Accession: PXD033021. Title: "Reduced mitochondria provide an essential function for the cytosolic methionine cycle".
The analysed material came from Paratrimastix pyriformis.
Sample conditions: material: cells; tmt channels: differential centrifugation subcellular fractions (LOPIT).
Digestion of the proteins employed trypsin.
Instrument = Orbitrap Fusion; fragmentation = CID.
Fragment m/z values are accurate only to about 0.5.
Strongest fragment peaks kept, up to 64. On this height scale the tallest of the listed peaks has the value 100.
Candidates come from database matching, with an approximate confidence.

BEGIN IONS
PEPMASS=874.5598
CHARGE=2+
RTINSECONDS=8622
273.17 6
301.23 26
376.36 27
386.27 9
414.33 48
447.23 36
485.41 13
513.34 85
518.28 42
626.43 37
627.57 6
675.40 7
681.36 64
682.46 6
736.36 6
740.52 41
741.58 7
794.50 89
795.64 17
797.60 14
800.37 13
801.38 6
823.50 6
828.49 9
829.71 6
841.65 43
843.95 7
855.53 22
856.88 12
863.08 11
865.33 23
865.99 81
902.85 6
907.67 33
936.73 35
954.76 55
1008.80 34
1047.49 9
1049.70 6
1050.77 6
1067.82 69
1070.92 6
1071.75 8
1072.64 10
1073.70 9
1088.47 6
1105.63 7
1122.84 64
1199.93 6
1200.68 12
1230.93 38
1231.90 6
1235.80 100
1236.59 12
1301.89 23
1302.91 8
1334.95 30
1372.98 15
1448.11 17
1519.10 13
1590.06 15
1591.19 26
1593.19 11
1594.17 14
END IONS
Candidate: [+229.1629]-ALVLNTILYAAK[+229.1629]
Conf.: 99%
Not ruled out: none
PTMs: a TMT 6/10/11-plex tag on the N-terminus and a TMT 6/10/11-plex tag on K12
Calculated monoisotopic mass: 1747.1013 Da
Error: +2.1 ppm
Explained intensity: 81%
Bond coverage: 11 of 11
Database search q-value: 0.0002
Measured neutral mass: 1747.105 Da
Labelled peaks: a1 273.17, b1 301.23, y1 376.36, a2 386.27, b2 414.33, y2 447.23, a3 485.41, b3 513.34, y3 518.28, b4 626.43, b4 iso1 627.57, y4 681.36, y4 iso1 682.46, b5 740.52, b5 iso1 741.58, y5 794.50, y5 iso1 795.64, b6-H2O 823.50, b6 841.65, parent-H2O^2 865.99, y6 907.67, b7-H2O 936.73, b7 954.76, y7 1008.80, b8-H2O 1049.70, b8-NH3 1050.77, b8 1067.82, y8-NH3 1105.63, y8 1122.84, b9 1230.93, b9 iso1 1231.90, y9 1235.80, b10 1301.89, b10 iso1 1302.91, y10 1334.95, b11 1372.98, y11 1448.11